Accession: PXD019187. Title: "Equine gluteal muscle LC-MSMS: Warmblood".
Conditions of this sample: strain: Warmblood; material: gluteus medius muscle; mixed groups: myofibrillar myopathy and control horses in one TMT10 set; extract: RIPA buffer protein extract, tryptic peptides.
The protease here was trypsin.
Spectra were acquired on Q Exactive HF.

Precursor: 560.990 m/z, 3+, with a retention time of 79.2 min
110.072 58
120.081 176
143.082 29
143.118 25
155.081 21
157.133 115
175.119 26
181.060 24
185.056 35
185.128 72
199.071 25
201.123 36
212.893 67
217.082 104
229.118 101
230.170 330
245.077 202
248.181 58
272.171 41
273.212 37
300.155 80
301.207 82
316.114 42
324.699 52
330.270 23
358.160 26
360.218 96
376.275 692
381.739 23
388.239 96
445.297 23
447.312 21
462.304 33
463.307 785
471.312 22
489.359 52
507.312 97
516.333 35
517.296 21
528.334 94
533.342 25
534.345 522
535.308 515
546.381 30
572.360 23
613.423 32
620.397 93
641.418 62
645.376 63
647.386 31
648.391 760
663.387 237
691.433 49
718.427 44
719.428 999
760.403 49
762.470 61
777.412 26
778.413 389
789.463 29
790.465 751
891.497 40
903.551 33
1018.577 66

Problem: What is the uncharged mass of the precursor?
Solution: Computed: 1679.948 Da. Method: (m/z − 1.00728) × 3.

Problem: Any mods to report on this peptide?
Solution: Yes, as follows: a TMT 6/10/11-plex tag on the N-terminus and a TMT 6/10/11-plex tag on K12.

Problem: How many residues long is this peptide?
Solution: Residue count: 12.

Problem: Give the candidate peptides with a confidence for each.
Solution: (+229.16)-ASFLAAIDEASK(+229.16) (prob. 99%)

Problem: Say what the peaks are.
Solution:
- b5, 719.428
- y2, 463.307
- b4, 648.391
- b6, 790.465
- y1, 376.275
- y3, 534.345
- b3, 535.308
- y5, 778.413
- tag ion, 230.170
- y4, 663.387
- internal DE, 245.077
- immonium F, 120.081
- internal LA-CO, 157.133
- internal DE-CO, 217.082
- internal ID, 229.118
- a3, 507.312
- b2, 388.239
- a4, 620.397
- b1, 301.207
- internal AID, 300.155
- internal LA, 185.128
- b8, 1018.577
- y4-H2O, 645.376
- a6, 762.470
- a5, 691.433
- y5-H2O, 760.403
- internal DEA, 316.114
- y6, 891.497
- a1, 273.212
- internal ID-CO, 201.123
- y3-H2O, 516.333
- b7, 903.551
- internal AA, 143.082
- internal IDE, 358.160
- y2-H2O, 445.297

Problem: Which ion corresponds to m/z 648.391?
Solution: Identity of m/z 648.391: b4 - the first 4 residues (ASFL), charge 1+.